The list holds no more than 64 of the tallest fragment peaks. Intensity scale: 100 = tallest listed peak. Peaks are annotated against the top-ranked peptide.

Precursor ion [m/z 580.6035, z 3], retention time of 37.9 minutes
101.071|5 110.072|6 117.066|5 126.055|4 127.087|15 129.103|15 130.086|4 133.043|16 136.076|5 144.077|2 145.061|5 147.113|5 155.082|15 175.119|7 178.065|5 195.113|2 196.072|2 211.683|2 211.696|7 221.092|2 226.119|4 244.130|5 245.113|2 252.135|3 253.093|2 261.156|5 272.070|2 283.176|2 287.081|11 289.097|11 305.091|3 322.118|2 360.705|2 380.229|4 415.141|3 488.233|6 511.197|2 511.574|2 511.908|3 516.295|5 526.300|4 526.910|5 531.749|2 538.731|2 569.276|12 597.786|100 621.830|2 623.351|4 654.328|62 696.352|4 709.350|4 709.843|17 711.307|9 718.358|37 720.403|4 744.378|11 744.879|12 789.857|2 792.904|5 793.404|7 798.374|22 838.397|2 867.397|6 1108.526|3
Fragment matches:
y1 +R: 175.119
y6: 711.307
y8 +GV: 867.397
y11^2 +GGR: 569.276
y12^2 +G: 597.786
y13^2 +L: 654.328
y14^2 +Q: 718.358
y15^2 +C(cam): 798.374
b2 +GS: 145.061
b3 +C(cam): 305.091
y14-18^2: 709.350
y14-17^2: 709.843
y15-17^2: 789.857
b3-18: 287.081
b4-18: 415.141
a2: 117.066
internal GVS-18: 226.119
internal GVS: 244.130
internal C(cam)Q: 289.097
Q immonium: 101.071
C(cam) immonium: 133.043
Suggested sequence: GSC(cam)QLGGGRGVSTC(cam)STR (confidence 0.99)
Modified residues: carbamidomethylation on C3 and carbamidomethylation on C14; Chemical formula: C65H114N26O26S2; Explained intensity: 64%; Backbone bonds with an ion: 8 of 16; Source protein: Keratin, type I cytoskeletal 13 (KRT13, P13646); Species: Homo sapiens; Order not shown by the fragments: G1-S2, G7-R9, G10-V11, S12-T16

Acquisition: The sample was taken from Homo sapiens. Conditions of this sample: material: stimulated saliva; extract: LysC and trypsin digest; method: nano-LC C18 reversed phase, Q Exactive HF, top12 DDA HCD. The peptide ions were fragmented by HCD.